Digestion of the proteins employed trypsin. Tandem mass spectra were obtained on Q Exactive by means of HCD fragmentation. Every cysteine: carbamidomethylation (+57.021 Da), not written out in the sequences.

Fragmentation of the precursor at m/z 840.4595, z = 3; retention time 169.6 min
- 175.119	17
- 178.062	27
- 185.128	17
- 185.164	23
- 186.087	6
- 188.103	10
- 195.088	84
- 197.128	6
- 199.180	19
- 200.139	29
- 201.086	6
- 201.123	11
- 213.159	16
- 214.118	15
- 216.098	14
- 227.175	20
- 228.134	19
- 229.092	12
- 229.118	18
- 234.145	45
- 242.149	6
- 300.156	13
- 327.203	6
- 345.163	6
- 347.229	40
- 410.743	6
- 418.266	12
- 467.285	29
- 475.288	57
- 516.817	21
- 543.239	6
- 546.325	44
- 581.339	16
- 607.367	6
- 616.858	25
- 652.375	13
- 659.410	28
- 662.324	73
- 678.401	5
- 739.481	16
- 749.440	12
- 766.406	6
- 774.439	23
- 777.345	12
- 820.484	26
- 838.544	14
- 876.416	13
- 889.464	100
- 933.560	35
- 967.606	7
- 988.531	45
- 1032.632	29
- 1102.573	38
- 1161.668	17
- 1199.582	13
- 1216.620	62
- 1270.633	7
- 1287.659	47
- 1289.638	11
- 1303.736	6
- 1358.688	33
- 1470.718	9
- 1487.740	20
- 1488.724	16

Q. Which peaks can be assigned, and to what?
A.
mz,ion
234.145,y2 +SK
347.229,y3 +L
418.266,y4 +A
475.288,y5 +G
546.325,y6 +A
659.410,y7 +L
774.439,y8 +D
889.464,y9 +D
988.531,y10 +V
1102.573,y11 +N
1216.620,y12 +N
1287.659,y13 +A
1358.688,y14 +A
1487.740,y15 +E
195.088,b2 +GH
607.367,b6
678.401,b7 +A
749.440,b8 +A
820.484,b9 +A
410.743,b9++
933.560,b10 +L
467.285,b10++
1032.632,b11 +V
516.817,b11++
1161.668,b12 +E
581.339,b12++
616.858,b13++ +A
1303.736,b14 +A
652.375,b14++
201.123,y4-NH3++
1199.582,y12-NH3
1270.633,y13-NH3
1470.718,y15-NH3
185.128,int(AL)
185.164,int(LV-CO)
186.087,int(AN)
201.086,int(EA)
213.159,int(LV)
214.118,int(NV)
229.092,int(NN)
229.118,int(VE)
242.149,int(VAA)
300.156,int(VEA)
327.203,int(AAAL)

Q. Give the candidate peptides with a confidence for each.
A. GHGKKVAAALVEAANNVDDLAGALSK (prob. 99%)

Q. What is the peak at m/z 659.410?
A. m/z 659.410 corresponds to y7, i.e. the last 7 residues (LAGALSK), charge 1+.

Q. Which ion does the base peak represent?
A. The signal at m/z 889.464 is annotated y9: the last 9 residues (DDLAGALSK), charge 1+.

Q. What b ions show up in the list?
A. b2, b6, b7, b8, b9, b10, b11, b12, b13 and b14.

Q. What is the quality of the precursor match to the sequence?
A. With a calculated m/z of 840.4574, the error comes to +2.5 ppm.